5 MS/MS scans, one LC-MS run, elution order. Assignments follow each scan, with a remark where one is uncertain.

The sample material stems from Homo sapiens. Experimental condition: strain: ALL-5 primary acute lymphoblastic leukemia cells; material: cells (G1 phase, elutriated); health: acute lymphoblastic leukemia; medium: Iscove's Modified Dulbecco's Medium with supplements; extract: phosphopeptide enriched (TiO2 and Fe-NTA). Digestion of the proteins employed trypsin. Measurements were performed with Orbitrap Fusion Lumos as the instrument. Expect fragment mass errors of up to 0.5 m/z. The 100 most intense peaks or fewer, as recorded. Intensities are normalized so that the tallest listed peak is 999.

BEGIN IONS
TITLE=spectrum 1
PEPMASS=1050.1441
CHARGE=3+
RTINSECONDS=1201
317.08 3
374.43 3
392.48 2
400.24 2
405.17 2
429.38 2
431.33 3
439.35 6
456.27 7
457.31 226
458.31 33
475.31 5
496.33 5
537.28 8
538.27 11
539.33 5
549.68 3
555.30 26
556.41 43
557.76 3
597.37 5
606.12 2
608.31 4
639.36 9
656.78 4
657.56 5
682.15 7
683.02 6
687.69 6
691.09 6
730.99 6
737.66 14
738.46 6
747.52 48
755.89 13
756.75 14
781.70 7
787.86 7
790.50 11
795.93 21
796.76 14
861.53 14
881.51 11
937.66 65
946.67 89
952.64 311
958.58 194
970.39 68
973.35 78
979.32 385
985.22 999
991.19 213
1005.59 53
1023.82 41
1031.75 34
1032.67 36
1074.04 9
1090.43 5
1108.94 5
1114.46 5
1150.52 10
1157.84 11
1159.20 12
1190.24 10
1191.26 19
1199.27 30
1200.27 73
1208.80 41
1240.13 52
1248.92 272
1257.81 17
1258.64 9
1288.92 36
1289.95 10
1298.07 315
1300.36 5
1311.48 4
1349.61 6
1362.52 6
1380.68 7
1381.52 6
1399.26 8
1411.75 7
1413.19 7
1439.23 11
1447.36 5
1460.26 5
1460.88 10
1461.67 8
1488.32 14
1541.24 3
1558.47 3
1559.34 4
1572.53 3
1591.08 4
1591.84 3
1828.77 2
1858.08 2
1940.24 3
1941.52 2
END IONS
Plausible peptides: {"[+229.1629]-SGT[+79.9663]PPRQGSITS[+79.9663]PQANEQSVT[+79.9663]PQRR": "15%", "[+229.1629]-SGT[+79.9663]PPRQGS[+79.9663]ITSPQANEQSVT[+79.9663]PQRR": "15%", "[+229.1629]-SGT[+79.9663]PPRQGS[+79.9663]ITS[+79.9663]PQANEQSVTPQRR": "10%", "[+229.1629]-SGT[+79.9663]PPRQGSITS[+79.9663]PQANEQS[+79.9663]VTPQRR": "5%"}
Fragment annotation, taking the likeliest candidate:
457.31: b3-H3PO4
458.31: b3-H3PO4 iso1
555.30: b3
556.41: y4
795.93: y13²⁺
937.66: y16-H3PO4²⁺
985.22: b16²⁺
1005.59: a7
1200.27: y21-H3PO4²⁺
1240.13: y21-H2O²⁺
1248.92: y21²⁺ or y22-H3PO4²⁺
1298.07: y22²⁺

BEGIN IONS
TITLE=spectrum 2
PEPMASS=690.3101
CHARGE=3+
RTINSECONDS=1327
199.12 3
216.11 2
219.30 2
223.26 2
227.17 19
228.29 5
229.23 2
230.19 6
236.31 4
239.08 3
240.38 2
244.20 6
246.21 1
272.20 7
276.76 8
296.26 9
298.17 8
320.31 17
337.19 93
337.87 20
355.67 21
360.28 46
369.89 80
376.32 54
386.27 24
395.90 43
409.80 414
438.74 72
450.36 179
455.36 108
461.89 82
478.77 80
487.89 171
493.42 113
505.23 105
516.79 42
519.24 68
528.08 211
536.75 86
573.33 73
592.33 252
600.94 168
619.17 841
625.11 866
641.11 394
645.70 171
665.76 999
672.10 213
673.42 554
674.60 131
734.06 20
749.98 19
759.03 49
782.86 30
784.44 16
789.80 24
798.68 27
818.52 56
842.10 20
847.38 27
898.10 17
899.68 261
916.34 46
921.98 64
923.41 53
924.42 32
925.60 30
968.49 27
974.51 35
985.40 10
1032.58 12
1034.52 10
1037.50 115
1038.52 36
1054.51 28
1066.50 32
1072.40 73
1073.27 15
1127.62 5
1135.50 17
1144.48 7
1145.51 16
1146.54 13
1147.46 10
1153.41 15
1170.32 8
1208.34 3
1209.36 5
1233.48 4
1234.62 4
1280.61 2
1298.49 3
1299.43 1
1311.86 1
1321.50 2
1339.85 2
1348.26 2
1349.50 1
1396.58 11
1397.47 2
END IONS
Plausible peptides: {"[+229.1629]-RS[+79.9663]PS[+79.9663]VSS[+79.9663]PEPAEK[+229.1629]": "90%", "[+229.1629]-RS[+79.9663]PS[+79.9663]VS[+79.9663]SPEPAEK[+229.1629]": "5%"}
Elemental formula: C73[13C]8H138N19[15N]2O35P3 | Calculated monoisotopic mass: 2067.9086 Da | Source protein: Serine/arginine repetitive matrix protein 2 (SRRM2, Q9UQ35) | Residues: 1726-1738
Fragment annotation, taking the likeliest candidate:
337.19: y4²⁺
360.28: b4-H3PO4²⁺
376.32: y1
386.27: b1
450.36: y6²⁺
455.36: b2-H3PO4
493.42: b6-H2O²⁺
505.23: y2
536.75: b7-H3PO4²⁺
625.11: b8-H2O²⁺
673.42: y4
674.60: y4 iso1
734.06: b11-H3PO4²⁺
759.03: y11²⁺
782.86: b11²⁺
798.68: b12-H3PO4²⁺
818.52: b5-H3PO4
847.38: b12²⁺
899.68: y6
916.34: b5
968.49: y7-H3PO4
1066.50: y7
1072.40: b7-H3PO4
1073.27: b7-H3PO4 iso1

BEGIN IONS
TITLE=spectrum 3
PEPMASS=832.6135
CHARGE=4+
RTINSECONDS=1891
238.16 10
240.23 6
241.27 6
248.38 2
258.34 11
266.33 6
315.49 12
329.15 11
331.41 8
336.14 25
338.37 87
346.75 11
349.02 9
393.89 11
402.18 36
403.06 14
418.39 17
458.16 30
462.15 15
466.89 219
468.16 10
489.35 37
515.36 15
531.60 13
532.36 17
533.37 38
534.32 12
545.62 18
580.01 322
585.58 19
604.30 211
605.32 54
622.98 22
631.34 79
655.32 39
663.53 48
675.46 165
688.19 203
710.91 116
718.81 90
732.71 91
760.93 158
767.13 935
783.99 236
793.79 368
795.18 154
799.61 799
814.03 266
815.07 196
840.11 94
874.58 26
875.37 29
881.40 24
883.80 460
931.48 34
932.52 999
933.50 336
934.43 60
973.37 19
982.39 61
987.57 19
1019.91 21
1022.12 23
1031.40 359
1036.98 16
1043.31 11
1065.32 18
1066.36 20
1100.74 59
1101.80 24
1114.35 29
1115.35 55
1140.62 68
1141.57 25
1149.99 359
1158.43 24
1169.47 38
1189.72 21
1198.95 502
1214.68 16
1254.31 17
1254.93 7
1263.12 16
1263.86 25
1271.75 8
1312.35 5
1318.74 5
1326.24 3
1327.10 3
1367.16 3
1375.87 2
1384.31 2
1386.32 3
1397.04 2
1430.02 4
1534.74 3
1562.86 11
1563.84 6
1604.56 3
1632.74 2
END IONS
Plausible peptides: {"[+229.1629]-TSADAQEPAS[+79.9663]PVVS[+79.9663]PQQSPPTS[+79.9663]PHTWR": "55%", "[+229.1629]-TSADAQEPAS[+79.9663]PVVSPQQS[+79.9663]PPTS[+79.9663]PHTWR": "25%", "[+229.1629]-TSADAQEPAS[+79.9663]PVVS[+79.9663]PQQSPPT[+79.9663]SPHTWR": "5%"}
Source protein: RalBP1-associated Eps domain-containing protein 1 (REPS1, Q96D71) | Residues: 153-179
Fragment annotation, taking the likeliest candidate:
338.37: b5²⁺
466.89: b7²⁺
489.35: b3
580.01: y9²⁺
604.30: b4
605.32: b4 iso1
675.46: b5
710.91: y18-H3PO4³⁺
732.71: b12²⁺ or b13-H3PO4²⁺
767.13: y19³⁺
799.61: y20³⁺ or y13²⁺
874.58: y14-H2O²⁺
883.80: y14²⁺
932.52: b7
933.50: b7 iso1
1022.12: y17-H2O²⁺
1031.40: y17²⁺
1100.74: b9
1101.80: b9 iso1
1140.62: y9-H2O
1149.99: y19²⁺
1158.43: y9
1169.47: b10-H3PO4
1189.72: y20-H2O²⁺
1198.95: y20²⁺

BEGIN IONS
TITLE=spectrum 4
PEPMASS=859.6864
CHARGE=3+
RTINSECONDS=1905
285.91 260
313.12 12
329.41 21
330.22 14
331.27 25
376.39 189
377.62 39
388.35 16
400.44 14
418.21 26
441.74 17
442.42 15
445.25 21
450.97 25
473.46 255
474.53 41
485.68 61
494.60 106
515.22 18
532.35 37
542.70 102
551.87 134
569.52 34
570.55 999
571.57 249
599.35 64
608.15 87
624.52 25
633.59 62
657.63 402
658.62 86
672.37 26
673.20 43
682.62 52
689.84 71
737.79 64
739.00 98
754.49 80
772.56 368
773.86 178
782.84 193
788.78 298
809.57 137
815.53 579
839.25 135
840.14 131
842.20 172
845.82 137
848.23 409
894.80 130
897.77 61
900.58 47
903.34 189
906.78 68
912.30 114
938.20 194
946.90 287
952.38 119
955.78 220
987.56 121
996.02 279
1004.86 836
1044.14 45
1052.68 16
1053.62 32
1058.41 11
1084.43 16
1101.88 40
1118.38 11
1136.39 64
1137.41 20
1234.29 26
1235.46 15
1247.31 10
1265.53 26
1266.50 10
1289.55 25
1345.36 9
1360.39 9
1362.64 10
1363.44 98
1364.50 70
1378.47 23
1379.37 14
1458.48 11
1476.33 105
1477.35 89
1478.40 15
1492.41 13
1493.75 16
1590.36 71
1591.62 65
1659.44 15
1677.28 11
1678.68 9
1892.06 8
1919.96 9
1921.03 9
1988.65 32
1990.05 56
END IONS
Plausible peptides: {"[+229.1629]-SAS[+79.9663]S[+79.9663]DTS[+79.9663]EELNSQDSPPK[+229.1629]": "35%", "[+229.1629]-SASS[+79.9663]DT[+79.9663]S[+79.9663]EELNSQDSPPK[+229.1629]": "15%", "[+229.1629]-SAS[+79.9663]S[+79.9663]DT[+79.9663]SEELNSQDSPPK[+229.1629]": "15%", "[+229.1629]-SAS[+79.9663]SDT[+79.9663]S[+79.9663]EELNSQDSPPK[+229.1629]": "15%"}
Fragment annotation, taking the likeliest candidate:
285.91: y3²⁺
329.41: y4²⁺
376.39: y1
388.35: b2
450.97: y6²⁺
473.46: y2
474.53: y2 iso1
494.60: y7²⁺
570.55: y3
571.57: y3 iso1
608.15: y9²⁺
624.52: b4-H3PO4
633.59: b9-H3PO4²⁺
657.63: y4
658.62: y4 iso1
672.37: y10²⁺
689.84: b10-H3PO4²⁺
739.00: b10²⁺
754.49: y5-H2O
772.56: y5
839.25: b12²⁺
900.58: y6
903.34: b13²⁺
912.30: b14-H3PO4²⁺
955.78: b15-H3PO4²⁺
987.56: y7
1044.14: b16-H2O²⁺
1136.39: b8-H3PO4
1137.41: b8-H3PO4 iso1
1265.53: b9-H3PO4
1266.50: b9-H3PO4 iso1
1363.44: b9
1364.50: b9 iso1
1378.47: b10-H3PO4
1379.37: b10-H3PO4 iso1

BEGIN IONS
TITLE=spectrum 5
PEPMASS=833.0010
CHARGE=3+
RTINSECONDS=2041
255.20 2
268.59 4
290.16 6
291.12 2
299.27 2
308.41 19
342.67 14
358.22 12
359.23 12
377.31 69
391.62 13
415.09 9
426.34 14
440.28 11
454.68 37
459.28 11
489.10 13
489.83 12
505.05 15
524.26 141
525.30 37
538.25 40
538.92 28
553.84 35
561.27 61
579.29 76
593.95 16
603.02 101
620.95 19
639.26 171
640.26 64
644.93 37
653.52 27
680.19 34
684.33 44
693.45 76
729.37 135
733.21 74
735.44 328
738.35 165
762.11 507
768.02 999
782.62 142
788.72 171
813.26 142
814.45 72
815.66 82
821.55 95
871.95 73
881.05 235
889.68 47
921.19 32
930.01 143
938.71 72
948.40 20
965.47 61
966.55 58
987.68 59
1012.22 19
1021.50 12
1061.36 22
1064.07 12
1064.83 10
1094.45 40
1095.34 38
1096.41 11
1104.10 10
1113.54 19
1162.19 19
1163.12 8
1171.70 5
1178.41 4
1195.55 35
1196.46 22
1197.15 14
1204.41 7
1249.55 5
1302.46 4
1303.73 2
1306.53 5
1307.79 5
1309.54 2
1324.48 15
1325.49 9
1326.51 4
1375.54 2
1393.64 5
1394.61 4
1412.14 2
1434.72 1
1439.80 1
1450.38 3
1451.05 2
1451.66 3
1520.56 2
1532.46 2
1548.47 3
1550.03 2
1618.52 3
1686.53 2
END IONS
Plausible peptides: {"[+229.1629]-QTRS[+79.9663]S[+79.9663]GS[+79.9663]ETEQVVDFSDR": "85%", "[+229.1629]-QT[+79.9663]RSS[+79.9663]GS[+79.9663]ETEQVVDFSDR": "10%"}
Elemental formula: C89[13C]4H153N27[15N]O46P3 | Calculated monoisotopic mass: 2495.9811 Da | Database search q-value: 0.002 | Source protein: Histone acetyltransferase KAT7 (KAT7, O95251) | Residues: 96-113
Fragment annotation, taking the likeliest candidate:
377.31: y3
454.68: b6-H3PO4²⁺
524.26: y4
525.30: y4 iso1
538.25: b7-H3PO4²⁺
603.02: b8-H3PO4²⁺
639.26: y5
640.26: y5 iso1
653.52: b9-H3PO4²⁺
684.33: b4-H3PO4
693.45: b9-H2O²⁺
738.35: y6
881.05: b13-H3PO4²⁺
930.01: b13²⁺
938.71: b14-H3PO4²⁺
965.47: y8
987.68: b14²⁺
1094.45: y9
1195.55: y10
1196.46: y10 iso1
1393.64: y12-H3PO4
1394.61: y12-H3PO4 iso1